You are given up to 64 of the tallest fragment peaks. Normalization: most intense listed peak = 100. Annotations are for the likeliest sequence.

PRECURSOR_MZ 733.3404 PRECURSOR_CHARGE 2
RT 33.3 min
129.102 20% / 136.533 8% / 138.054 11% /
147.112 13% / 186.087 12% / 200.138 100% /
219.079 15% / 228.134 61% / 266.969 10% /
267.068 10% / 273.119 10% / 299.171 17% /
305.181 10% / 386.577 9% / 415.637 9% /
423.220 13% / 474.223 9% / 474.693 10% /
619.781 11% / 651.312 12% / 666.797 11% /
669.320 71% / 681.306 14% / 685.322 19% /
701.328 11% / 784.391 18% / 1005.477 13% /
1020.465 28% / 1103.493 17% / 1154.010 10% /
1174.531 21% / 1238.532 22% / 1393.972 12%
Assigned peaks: none made
Proposed peptides: unknown
Measured neutral mass: 1464.666 Da

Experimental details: Sample species: Marchantia polymorpha. Experimental condition: run type: fraction series; material: thallus with rhizoids; pooled conditions: Tak-1, Tak-2, Mpfer-1, Mpmri-1; extract: strong cation exchange fractionation; fraction: SCX fraction 8. Protein digestion was performed with trypsin. The peptide ions were fragmented by HCD; the mass spectrometer was Q Exactive Plus.